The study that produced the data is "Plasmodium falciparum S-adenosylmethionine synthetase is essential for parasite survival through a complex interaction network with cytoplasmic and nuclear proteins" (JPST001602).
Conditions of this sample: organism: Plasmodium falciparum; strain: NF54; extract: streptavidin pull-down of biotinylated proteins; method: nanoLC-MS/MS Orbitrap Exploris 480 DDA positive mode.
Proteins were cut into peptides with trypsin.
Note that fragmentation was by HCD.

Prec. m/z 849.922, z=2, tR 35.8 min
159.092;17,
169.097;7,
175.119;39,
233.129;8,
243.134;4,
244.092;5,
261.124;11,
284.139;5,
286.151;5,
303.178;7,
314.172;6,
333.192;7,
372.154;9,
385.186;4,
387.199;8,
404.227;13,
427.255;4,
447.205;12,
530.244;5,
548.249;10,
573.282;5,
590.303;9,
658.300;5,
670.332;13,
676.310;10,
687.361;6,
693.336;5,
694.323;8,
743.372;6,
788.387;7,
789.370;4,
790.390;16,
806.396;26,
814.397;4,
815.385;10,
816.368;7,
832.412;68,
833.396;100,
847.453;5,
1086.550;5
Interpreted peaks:
* 372.154 = b3
* 244.092 = b2
* 1086.550 = y9
Match: NEQIQSYFNDLISK 60%